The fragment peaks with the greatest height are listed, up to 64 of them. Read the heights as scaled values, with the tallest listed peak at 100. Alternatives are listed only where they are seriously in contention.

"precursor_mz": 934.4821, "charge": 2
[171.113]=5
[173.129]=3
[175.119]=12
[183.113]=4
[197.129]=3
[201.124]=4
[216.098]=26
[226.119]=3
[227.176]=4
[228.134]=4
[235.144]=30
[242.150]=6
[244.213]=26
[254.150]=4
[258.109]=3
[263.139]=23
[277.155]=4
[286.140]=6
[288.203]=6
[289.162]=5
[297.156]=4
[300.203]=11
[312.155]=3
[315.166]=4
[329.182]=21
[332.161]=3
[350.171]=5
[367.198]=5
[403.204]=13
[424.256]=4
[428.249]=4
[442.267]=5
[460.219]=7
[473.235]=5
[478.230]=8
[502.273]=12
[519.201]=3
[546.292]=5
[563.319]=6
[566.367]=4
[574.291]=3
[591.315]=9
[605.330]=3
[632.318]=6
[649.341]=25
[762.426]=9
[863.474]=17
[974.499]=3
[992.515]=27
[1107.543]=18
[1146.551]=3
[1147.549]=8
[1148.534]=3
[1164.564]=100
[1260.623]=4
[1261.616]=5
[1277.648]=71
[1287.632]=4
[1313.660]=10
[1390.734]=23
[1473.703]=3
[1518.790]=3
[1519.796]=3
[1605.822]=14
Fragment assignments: y1 (175.119); y2 (289.162); y3 (403.204); y4 (502.273); y5 (649.341); y6 (762.426); y7 (863.474); y8 (992.515); y9 (1107.543); y10 (1164.564); y11 (1277.648); y12 (1390.734); y13 (1518.790); y14 (1605.822); b2 (263.139); b3 (350.171); b4 (478.230); b5 (591.315); y5-17 (632.318); y8-18 (974.499); y10-18 (1146.551); y11-17 (1260.623); b3-18 (332.161); b4-18 (460.219); b5-17 (574.291); a2 (235.144); a5 (563.319); internal LG (171.113); internal SQ (216.098); internal LL (227.176); internal QL (242.150); internal LGD (286.140); internal VSQ-18 (297.156); internal VSQ (315.166); internal SQL (329.182); internal VSQL (428.249); internal SQLL (442.267); y11-17 iso1 (1261.616); y13 iso1 (1519.796)
Peptide call: YVSQLLGDETIFVNNR, 0.99
Chemical formula: C83H130N22O27
Mass error: +1.1 ppm
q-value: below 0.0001
Source protein: Rho guanine nucleotide exchange factor, putative (EHI_183580, C4M737)
Neutral mass: 1866.950 Da
Residues whose order the peaks leave open: Y1-V2

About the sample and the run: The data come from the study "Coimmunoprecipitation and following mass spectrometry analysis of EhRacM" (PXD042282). Derived from Entamoeba histolytica HM-1:IMSS. Experimental condition: strain: HM-1:IMSS; material: trophozoites; genotype: HA-EhRacM overexpression; treatment: DSP crosslinking; medium: BIS medium; extract: anti-HA co-immunoprecipitation eluate. Proteins were cut into peptides with trypsin. The mass spectrometer used for acquisition was Orbitrap Fusion Lumos.